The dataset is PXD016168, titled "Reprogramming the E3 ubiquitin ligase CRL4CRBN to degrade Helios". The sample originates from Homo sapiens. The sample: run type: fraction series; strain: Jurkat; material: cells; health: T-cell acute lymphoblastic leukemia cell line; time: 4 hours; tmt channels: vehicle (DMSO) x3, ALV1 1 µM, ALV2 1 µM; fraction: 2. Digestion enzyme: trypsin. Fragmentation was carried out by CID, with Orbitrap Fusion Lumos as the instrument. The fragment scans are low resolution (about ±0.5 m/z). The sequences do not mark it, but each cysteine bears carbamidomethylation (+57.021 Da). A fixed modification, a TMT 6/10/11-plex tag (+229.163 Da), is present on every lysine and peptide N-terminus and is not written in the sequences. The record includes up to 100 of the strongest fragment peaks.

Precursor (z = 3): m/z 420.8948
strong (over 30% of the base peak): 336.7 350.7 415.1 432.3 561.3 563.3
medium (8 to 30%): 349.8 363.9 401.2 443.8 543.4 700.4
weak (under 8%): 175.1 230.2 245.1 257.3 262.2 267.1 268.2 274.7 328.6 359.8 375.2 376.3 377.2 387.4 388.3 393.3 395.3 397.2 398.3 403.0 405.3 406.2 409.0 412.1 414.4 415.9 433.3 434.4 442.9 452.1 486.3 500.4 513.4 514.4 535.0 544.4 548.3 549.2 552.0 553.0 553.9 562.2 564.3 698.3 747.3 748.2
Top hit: WFHEGLSR (prob. 99%)
Modifications: only the fixed ones; Theoretical neutral mass: 1259.6614 Da; Intensity explained: 53%; Bond coverage: 6 of 7; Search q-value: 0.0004; Protein: GRB2-related adapter protein 2 (GRAP2, O75791); Residues: 58-65; Neutral mass: 1259.663 Da; Residues the ladder does not order: W1-F2
Fragment annotation:
y1 175.1
y2 262.2
y6^2 349.8
b3^2 350.7
y3 375.2
y4 432.3
y4+i 433.3
b5^2 443.8
b6^2 500.4
y5 561.3
y5+i 562.2
b2 563.3
b2+i 564.3
y6 698.3
b3 700.4